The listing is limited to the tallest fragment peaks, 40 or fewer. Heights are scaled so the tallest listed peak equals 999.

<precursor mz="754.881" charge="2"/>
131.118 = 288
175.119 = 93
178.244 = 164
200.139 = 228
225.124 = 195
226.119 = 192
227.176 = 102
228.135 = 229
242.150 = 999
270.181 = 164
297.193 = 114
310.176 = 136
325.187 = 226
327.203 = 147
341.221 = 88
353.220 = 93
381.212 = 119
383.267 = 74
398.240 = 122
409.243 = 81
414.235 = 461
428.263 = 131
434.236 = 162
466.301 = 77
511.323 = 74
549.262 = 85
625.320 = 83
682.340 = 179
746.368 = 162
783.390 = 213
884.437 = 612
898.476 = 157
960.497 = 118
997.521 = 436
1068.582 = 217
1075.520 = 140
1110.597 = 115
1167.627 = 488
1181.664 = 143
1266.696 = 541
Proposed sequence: RFEILWDDGTTR
Estimated confidence: strong, 90%
Theoretical neutral mass: 1507.7419 Da; Intensity explained: 14%; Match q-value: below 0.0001; Neutral mass: 1507.747 Da; Order not shown by the fragments: R1-D7, G9-T11
Peak assignments:
131.118 = 288 unassigned
175.119 = 93 y(1)
178.244 = 164 unassigned
200.139 = 228 unassigned
225.124 = 195 unassigned
226.119 = 192 unassigned
227.176 = 102 unassigned
228.135 = 229 unassigned
242.150 = 999 unassigned
270.181 = 164 unassigned
297.193 = 114 unassigned
310.176 = 136 unassigned
325.187 = 226 unassigned
327.203 = 147 unassigned
341.221 = 88 unassigned
353.220 = 93 unassigned
381.212 = 119 unassigned
383.267 = 74 unassigned
398.240 = 122 unassigned
409.243 = 81 unassigned
414.235 = 461 b(6)-H2O 2+
428.263 = 131 unassigned
434.236 = 162 y(4)
466.301 = 77 unassigned
511.323 = 74 unassigned
549.262 = 85 y(5)
625.320 = 83 unassigned
682.340 = 179 unassigned
746.368 = 162 parent-NH3 2+
783.390 = 213 unassigned
884.437 = 612 unassigned
898.476 = 157 unassigned
960.497 = 118 b(7)
997.521 = 436 unassigned
1068.582 = 217 unassigned
1075.520 = 140 b(8)
1110.597 = 115 unassigned
1167.627 = 488 unassigned
1181.664 = 143 unassigned
1266.696 = 541 unassigned
Further peaks fit a co-eluting peptide: LQVGLITTGSEVYK/2 at m/z 754.42, with b(2) at 242.15; y(2) at 310.18; b(3) at 341.22; b(4) at 398.24; y(3) at 409.24; b(5) at 511.32; y(5) at 625.32; y(6) at 682.34; y(7) at 783.39; y(8) at 884.44; y(9) at 997.52; y(10) at 1110.60; y(11) at 1167.63; y(12) at 1266.70

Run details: Biological source: Moorella thermoacetica ATCC 39073. The enzyme used for digestion was trypsin. Instrument: Orbitrap Fusion Lumos (fragmentation by HCD).